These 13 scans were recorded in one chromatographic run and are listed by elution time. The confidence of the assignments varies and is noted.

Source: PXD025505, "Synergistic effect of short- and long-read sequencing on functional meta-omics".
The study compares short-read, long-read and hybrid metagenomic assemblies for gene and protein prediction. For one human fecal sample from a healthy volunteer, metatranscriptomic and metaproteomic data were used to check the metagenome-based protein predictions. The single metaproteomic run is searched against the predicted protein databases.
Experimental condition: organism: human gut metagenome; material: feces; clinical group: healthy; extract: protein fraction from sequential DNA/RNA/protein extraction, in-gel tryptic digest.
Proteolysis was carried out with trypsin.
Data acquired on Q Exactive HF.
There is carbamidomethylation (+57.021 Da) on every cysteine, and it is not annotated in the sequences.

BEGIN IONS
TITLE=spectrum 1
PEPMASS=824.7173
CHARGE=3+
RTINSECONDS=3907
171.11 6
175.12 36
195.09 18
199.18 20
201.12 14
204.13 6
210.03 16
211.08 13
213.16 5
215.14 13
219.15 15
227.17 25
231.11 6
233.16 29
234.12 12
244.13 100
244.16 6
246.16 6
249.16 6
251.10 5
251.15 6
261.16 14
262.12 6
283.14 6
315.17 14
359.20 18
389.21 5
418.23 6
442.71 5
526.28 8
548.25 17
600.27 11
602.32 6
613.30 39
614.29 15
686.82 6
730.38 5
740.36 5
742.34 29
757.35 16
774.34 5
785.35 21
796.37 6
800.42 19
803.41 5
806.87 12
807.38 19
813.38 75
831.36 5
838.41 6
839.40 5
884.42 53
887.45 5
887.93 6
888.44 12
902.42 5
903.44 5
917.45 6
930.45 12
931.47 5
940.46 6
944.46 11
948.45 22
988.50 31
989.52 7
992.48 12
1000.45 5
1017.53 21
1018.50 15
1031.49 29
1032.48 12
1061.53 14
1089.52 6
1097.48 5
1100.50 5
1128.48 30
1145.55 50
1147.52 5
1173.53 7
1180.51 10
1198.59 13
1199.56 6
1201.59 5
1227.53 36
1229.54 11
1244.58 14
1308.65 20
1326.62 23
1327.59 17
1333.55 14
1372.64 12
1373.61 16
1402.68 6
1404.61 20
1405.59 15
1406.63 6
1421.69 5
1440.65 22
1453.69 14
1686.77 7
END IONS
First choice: LFEEEHPDMVVNFAAESHVDR via the M+1 peak
Posterior probability: 0.99
Theoretical neutral mass: 2470.1223 Da; Neutral mass: 2471.130 Da (M+1 peak)
Fragment assignments:
175.12,y1
233.16,a2
261.16,b2
389.21,y3
442.71,y8^2+
526.28,y4
613.30,y5
614.29,y11-NH3^2+
742.34,y6
757.35,a6
785.35,b6
813.38,y7
884.42,y8
1031.49,y9
1032.48,y18-H2O^2+
1097.48,y19-NH3^2+
1128.48,b9
1145.55,y10
1227.53,b10
1244.58,y11
1326.62,b11
1440.65,b12
1686.77,y15

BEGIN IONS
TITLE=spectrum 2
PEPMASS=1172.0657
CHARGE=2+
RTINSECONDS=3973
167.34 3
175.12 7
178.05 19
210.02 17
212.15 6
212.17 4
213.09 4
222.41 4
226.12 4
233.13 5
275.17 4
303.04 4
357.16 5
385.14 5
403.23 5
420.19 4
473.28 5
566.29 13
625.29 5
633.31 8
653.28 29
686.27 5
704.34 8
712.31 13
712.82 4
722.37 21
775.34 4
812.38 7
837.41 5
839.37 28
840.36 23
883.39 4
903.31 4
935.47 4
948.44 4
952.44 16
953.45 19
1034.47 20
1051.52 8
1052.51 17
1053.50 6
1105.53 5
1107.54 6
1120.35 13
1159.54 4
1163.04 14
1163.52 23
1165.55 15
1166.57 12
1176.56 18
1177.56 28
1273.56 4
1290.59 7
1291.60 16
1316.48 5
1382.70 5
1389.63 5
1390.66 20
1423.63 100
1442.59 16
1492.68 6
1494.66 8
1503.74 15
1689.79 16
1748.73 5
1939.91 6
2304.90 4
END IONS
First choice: DGTEIHWIVN(deam)PNQDGVYQQK via the M+1 peak
Posterior probability: 0.70
Alternative assignments: DGTEIHWIVNPN(deam)QDGVYQQK via the M+1 peak (confidence 0.10); DGTEIHWIVNPNQDGVYQQK via the M+2 peak (confidence 0.05)
The extra dalton could be deamidation or an isotope peak.
Neutral mass: 2342.117 Da (M+1 peak)
Fragment assignments under the best match:
275.17,y2
385.14,b4-H2O
403.23,y3
566.29,y4
625.29,a6
653.28,b6
722.37,y6
837.41,y7
839.37,b7
948.44,y8-NH3
952.44,b8
953.45,b8 iso1
1034.47,b18^2+
1051.52,b9
1052.51,b9 iso1
1105.53,y19-NH3^2+
1159.54,y10-NH3
1163.04,parent-NH3^2+
1166.57,b10
1176.56,y10
1177.56,y10 iso1
1273.56,y11-H2O
1291.60,y11
1390.66,y12
1503.74,y13
1689.79,y14
1939.91,b17

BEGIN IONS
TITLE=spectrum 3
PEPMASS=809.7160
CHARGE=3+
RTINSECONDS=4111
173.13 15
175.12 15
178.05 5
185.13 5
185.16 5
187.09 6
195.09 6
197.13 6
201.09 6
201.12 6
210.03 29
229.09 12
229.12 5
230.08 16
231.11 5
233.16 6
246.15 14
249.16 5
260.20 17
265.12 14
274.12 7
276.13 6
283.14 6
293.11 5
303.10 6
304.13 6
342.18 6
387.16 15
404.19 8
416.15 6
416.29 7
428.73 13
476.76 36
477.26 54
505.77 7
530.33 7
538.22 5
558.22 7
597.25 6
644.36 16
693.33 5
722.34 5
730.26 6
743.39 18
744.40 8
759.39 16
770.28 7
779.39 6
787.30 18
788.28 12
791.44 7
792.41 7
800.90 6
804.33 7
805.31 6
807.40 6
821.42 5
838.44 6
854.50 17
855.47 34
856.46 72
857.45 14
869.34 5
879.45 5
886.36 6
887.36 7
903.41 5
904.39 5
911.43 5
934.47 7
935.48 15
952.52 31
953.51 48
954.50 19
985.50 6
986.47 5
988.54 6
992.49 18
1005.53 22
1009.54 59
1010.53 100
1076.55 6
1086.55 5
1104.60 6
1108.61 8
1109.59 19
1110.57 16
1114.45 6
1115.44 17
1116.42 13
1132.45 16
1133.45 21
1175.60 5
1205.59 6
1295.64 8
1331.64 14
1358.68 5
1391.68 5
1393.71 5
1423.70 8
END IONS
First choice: QFQN(deam)GNDVNDWVGPPNNNGVIK
Posterior probability: 0.45
Alternative assignments: QFQNGNDVNDWVGPPN(deam)NNGVIK (confidence 0.35); QFQNGN(deam)DVNDWVGPPNNNGVIK (confidence 0.10)
Positional isomers that this scan does not fully resolve.
Neutral mass: 2426.126 Da
Fragment assignments under the best match:
260.20,y2
276.13,b2
387.16,b3-NH3
404.19,b3
416.15,internal NDW
416.29,y4
476.76,y9^2+
530.33,y5
644.36,y6
787.30,b7-H2O
788.28,b7-NH3
805.31,b7
838.44,y8-NH3
855.47,y8
886.36,b8-H2O
887.36,b8-NH3
904.39,b8
952.52,y9
1009.54,y10
1108.61,y11
1115.44,b10-H2O
1116.42,b10-NH3
1133.45,b10

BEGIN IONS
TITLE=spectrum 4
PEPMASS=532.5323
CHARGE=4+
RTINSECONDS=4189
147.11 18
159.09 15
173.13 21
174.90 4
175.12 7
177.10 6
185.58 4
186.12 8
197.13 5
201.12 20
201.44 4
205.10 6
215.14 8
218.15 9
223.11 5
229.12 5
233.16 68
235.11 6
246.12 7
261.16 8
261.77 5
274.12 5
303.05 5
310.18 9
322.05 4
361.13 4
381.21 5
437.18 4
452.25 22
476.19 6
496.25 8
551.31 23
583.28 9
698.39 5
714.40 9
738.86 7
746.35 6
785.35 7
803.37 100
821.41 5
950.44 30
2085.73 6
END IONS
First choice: GKEFEEGKLTLEDVVAYAK via the M+1 peak
Posterior probability: 0.65
Alternative assignments: GKEFEDGKLTLEDLVAYAK via the M+1 peak (confidence 0.25)
The fragments do not clearly separate these candidates.
Neutral mass: 2126.100 Da (M+1 peak)
Fragment assignments under the best match:
147.11,y1
186.12,b2
201.12,y2-NH3
218.15,y2
223.11,b4-NH3^2+
381.21,y3
452.25,y4
551.31,y5
738.86,b13^2+

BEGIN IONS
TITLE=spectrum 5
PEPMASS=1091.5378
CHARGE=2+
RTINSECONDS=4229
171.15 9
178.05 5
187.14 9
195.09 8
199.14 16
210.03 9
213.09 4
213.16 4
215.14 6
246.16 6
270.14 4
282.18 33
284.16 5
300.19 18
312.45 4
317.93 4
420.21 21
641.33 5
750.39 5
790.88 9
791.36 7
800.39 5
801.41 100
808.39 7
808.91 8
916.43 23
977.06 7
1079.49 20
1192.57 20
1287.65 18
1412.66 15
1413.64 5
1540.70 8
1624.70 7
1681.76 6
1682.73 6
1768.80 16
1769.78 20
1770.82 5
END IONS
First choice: VVTISGPDGYIYDPNGISGEK via the M+1 peak
Posterior probability: 0.99
Theoretical neutral mass: 2180.0637 Da; Neutral mass: 2181.061 Da (M+1 peak)
Fragment assignments:
171.15,a2
187.14,internal TI-CO
199.14,b2
213.09,internal PD
215.14,internal TI
282.18,b3-H2O
300.19,b3
420.21,y4
801.41,y8
916.43,y9
1079.49,y10
1192.57,y11
1412.66,y13
1681.76,y16
1768.80,y17
1769.78,y17 iso1

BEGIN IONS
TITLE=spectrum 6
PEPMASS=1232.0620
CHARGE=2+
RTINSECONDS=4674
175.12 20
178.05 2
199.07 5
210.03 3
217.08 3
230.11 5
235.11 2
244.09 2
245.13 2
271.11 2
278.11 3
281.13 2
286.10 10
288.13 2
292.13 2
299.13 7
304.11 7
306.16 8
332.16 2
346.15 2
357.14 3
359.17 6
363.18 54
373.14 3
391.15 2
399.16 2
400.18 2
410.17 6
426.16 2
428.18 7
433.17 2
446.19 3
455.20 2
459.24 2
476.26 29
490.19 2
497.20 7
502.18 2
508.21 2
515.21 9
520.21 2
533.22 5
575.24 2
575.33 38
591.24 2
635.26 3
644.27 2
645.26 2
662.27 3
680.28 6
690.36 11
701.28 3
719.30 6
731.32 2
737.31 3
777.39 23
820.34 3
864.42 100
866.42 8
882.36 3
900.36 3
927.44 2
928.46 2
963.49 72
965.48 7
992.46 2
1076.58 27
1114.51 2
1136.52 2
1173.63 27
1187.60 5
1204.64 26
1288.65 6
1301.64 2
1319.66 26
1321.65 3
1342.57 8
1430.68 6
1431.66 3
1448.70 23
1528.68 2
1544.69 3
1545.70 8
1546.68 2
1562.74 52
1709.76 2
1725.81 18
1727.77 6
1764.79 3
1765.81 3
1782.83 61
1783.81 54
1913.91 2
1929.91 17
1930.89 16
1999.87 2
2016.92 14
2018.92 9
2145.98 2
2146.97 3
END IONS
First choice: AASSESFGYNEDQIVSSDVIGMR via the M+1 peak
Posterior probability: 0.99
Theoretical neutral mass: 2461.1067 Da; Neutral mass: 2462.109 Da (M+1 peak)
Fragment assignments:
175.12,y1
199.07,internal SE-H2O
217.08,internal SE
230.11,b3
235.11,internal SF
244.09,internal NE
278.11,internal YN
286.10,internal SSE-H2O
292.13,internal SFG
299.13,b4-H2O
304.11,internal SSE
306.16,y2
346.15,y3-NH3
363.18,y3
373.14,internal EDQ
391.15,internal SSES
428.18,b5-H2O
446.19,b5
459.24,y4-NH3
476.26,y4
515.21,b6-H2O
533.22,b6
575.33,y5
662.27,b7-H2O
680.28,b7
690.36,y6
719.30,b8-H2O
737.31,b8
777.39,y7
864.42,y8
882.36,b9-H2O
900.36,b9
963.49,y9
1076.58,y10
1187.60,y11-NH3
1204.64,y11
1301.64,y12-H2O
1319.66,y12
1430.68,y13-H2O
1431.66,y13-NH3
1448.70,y13
1545.70,y14-NH3
1562.74,y14
1725.81,y15
1765.81,y16-NH3
1782.83,y16
1929.91,y17
2016.92,y18
2145.98,y19
2146.97,y19 iso1

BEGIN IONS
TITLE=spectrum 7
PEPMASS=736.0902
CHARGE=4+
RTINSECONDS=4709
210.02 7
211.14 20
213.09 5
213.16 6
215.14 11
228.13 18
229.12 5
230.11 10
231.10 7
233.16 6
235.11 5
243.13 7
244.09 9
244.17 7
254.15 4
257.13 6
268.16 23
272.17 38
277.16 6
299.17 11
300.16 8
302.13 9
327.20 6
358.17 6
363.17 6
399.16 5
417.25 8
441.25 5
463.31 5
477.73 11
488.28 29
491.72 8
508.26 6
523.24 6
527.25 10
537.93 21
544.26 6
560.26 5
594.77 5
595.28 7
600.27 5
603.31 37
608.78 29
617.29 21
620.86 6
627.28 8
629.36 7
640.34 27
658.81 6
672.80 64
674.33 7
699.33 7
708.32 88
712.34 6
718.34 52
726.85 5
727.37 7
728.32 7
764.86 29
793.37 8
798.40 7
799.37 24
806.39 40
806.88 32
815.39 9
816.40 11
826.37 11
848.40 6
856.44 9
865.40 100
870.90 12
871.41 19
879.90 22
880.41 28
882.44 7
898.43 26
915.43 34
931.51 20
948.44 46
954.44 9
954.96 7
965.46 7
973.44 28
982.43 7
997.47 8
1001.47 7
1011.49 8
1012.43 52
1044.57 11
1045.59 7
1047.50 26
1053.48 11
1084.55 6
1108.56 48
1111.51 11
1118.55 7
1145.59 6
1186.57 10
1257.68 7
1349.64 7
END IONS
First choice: IDHGHHEGVAYQALTEAVM(ox)FDDAIER via the M+1 peak
Posterior probability: 0.99
Theoretical neutral mass: 2939.3508 Da; Neutral mass: 2940.332 Da (M+1 peak)
Fragment assignments:
213.09,internal TE-H2O
215.14,internal LT
228.13,internal GVA
229.12,b2
231.10,internal TE
235.11,internal AY
243.13,internal IE
300.16,internal EAV
302.13,internal TEA
363.17,internal AYQ
417.25,y3
488.28,y4
491.72,b9^2+
527.25,b10^2+
560.26,b5
603.31,y5
608.78,b11^2+
672.80,b12^2+
699.33,b13-H2O^2+
708.32,b13^2+
718.34,y6
764.86,b14^2+
806.39,b15-H2O^2+
806.88,b15-NH3^2+
815.39,b15^2+
826.37,b7
865.40,y7
870.90,b16-H2O^2+
871.41,b16-NH3^2+
879.90,b16^2+
880.41,b16^2+ iso1
915.43,b17^2+
948.44,y8-CH4SO
1012.43,y8
1047.50,y9-CH4SO
1053.48,b10
1111.51,y9

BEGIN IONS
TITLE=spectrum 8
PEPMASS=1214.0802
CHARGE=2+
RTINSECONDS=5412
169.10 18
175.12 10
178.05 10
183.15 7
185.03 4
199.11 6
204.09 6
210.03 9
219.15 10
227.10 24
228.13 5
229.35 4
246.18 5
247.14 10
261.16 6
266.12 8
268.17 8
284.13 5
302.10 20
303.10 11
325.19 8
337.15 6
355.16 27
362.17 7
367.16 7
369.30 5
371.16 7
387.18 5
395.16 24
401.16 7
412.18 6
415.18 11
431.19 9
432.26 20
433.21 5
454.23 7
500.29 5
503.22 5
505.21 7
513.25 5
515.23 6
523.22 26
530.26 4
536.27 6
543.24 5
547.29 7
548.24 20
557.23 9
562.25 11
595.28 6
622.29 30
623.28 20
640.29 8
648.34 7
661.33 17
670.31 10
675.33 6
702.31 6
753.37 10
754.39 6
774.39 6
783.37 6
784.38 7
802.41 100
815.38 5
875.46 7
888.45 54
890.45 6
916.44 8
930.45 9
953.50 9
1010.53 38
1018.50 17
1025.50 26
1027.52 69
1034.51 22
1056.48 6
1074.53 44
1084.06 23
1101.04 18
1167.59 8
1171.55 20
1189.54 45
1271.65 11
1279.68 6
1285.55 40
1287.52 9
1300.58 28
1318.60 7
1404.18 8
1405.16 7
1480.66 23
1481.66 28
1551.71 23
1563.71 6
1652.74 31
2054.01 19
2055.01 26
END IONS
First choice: FVDADLLTAYQN(deam)GTNPGTDWVK via the M+1 peak
Posterior probability: 0.90
Theoretical neutral mass: 2425.1438 Da; Neutral mass: 2426.146 Da (M+1 peak)
Fragment assignments:
219.15,a2
246.18,y2
247.14,b2
302.10,internal DAD
362.17,b3
371.16,internal PGTD
401.16,internal VDAD
415.18,internal DADL
432.26,y3
433.21,b4
530.26,y4-NH3
547.29,y4
548.24,b5
557.23,internal PGTDW
595.28,y11^2+
648.34,y5
661.33,b6
784.38,y7-H2O
802.41,y7
875.46,b8
916.44,y8
1074.53,y10
1171.55,y11-H2O
1189.54,y11
1300.58,y12-NH3
1480.66,y13
1481.66,y13 iso1
1551.71,y14
1652.74,y15

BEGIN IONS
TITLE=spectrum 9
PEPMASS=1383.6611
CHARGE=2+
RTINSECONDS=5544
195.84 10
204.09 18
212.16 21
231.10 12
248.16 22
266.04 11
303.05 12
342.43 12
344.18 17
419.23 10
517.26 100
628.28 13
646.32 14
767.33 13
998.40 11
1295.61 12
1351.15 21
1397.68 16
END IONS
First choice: TELMQASLDQSVTHLM(ox)GLFEPGDTK via the M+2 peak
Posterior probability: 0.40
Alternative assignments: TELM(ox)QASLDQSVTHLMGLFEPGDTK via the M+2 peak (confidence 0.15)
Positional isomers that this scan does not fully resolve.
Neutral mass: 2765.308 Da (M+2 peak)
Fragment assignments under the best match:
231.10,b2
248.16,y2
344.18,b3
517.26,y5
628.28,y6-H2O

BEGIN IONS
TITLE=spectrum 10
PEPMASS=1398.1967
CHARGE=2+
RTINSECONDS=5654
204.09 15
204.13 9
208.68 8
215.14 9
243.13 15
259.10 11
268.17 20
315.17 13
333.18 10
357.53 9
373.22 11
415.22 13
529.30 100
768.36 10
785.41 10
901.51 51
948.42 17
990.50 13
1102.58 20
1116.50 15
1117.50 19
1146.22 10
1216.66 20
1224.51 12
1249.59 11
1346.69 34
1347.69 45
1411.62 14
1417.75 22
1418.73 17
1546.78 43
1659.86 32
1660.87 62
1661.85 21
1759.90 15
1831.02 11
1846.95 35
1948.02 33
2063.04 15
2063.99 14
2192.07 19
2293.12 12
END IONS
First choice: ATIESTEDTSVIEAMLN(deam)SPFKPVEGK via the M+1 peak
Posterior probability: 0.80
Alternative assignments: ATIESTEDTSVIEAMLNSPFKPVEGK via the M+2 peak (confidence 0.05)
The extra dalton could be deamidation or an isotope peak.
Neutral mass: 2794.379 Da (M+1 peak)
Fragment assignments under the best match:
204.13,y2
215.14,internal TI
243.13,internal IE
268.17,b3-H2O
315.17,y3-H2O
333.18,y3
373.22,internal PFK
415.22,b4
529.30,y5
901.51,y8
948.42,b9
1116.50,b11-H2O
1117.50,b11-H2O iso1
1216.66,y11
1347.69,y12
1418.73,y13
1660.87,y15
1759.90,y16
1846.95,y17
1948.02,y18
2063.04,y19
2192.07,y20
2293.12,y21

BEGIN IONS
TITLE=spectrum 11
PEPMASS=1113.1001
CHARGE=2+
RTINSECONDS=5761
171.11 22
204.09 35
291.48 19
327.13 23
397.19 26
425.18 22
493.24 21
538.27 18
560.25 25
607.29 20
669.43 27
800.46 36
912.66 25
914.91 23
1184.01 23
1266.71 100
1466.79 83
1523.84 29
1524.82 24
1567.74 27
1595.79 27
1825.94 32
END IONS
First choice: YGGFYLGSIGGPAAILAQNNIK via the M+1 peak
Posterior probability: 0.60
Neutral mass: 2224.186 Da (M+1 peak)
Fragment assignments:
397.19,a4
425.18,b4
800.46,y7
1266.71,y13
1523.84,y16

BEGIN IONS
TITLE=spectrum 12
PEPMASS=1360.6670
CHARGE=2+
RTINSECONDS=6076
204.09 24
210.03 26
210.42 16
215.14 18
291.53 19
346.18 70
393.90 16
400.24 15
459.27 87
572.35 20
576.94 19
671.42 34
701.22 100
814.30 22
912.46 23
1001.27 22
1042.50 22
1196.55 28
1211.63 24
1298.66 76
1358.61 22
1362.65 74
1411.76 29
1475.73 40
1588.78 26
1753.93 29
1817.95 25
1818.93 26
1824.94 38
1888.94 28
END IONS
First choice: QEGCQDIATQLISNM(ox)DIDVILGGGR via the M+1 peak
Posterior probability: 0.85
Theoretical neutral mass: 2718.2953 Da; Neutral mass: 2719.319 Da (M+1 peak)
Fragment assignments:
346.18,y4
459.27,y5
572.35,y6
671.42,y7
701.22,b6-NH3
814.30,b7-NH3
1211.63,y12-CH4SO
1298.66,y13-CH4SO
1362.65,y13
1411.76,y14-CH4SO
1475.73,y14
1753.93,y17-CH4SO
1817.95,y17
1888.94,y18

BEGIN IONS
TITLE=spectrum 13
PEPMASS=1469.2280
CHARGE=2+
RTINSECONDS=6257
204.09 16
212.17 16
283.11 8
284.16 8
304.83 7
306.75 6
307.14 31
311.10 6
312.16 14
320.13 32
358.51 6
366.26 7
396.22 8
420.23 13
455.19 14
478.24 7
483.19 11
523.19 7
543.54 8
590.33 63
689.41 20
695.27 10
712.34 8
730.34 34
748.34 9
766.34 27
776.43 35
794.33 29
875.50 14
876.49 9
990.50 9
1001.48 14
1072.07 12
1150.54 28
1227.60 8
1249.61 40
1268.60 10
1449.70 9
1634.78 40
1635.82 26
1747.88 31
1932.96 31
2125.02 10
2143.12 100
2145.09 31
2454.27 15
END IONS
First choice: ATM(ox)YPDVPIGQLGQTVVCDVSVGLICK via the M+1 peak
Posterior probability: 0.99
Theoretical neutral mass: 2935.4493 Da; Neutral mass: 2936.441 Da (M+1 peak)
Fragment assignments:
283.11,internal M(ox)Y-CO
307.14,y2
311.10,internal M(ox)Y
312.16,internal PDV
320.13,b3
396.22,internal PIGQ
420.23,y3
483.19,b4
523.19,internal M(ox)YPD
590.33,y5
689.41,y6
695.27,b6
730.34,b7-CH4SO
766.34,a7
776.43,y7
794.33,b7
875.50,y8
1072.07,y20^2+
1150.54,y10
1249.61,y11
1747.88,y16
1932.96,y18
2143.12,y20
2454.27,y23